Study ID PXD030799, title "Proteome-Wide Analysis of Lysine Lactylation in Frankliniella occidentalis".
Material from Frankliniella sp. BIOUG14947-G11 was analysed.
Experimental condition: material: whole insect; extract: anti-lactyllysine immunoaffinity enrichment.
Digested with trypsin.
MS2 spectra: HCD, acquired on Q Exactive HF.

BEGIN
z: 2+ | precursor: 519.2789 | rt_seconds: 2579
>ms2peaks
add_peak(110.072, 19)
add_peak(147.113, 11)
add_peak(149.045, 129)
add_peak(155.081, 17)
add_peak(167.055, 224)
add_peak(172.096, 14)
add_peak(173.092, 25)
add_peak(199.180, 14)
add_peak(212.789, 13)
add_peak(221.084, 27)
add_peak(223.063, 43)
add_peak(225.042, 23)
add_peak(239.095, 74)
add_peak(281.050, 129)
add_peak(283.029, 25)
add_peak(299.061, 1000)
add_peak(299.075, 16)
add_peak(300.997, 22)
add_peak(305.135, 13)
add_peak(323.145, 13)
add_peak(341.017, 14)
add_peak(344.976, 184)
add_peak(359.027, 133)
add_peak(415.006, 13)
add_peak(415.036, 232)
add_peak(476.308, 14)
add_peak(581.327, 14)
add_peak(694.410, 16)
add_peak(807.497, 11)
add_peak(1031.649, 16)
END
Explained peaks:
  147.113 y1
  581.327 y4
  694.410 y5
  807.497 y6
Proposed sequence: DDILK(lac)AYK
Conf.: 30%
Lower-ranked matches: DDILKAYK(lac) (5%)
Same sequence; the site is what is uncertain.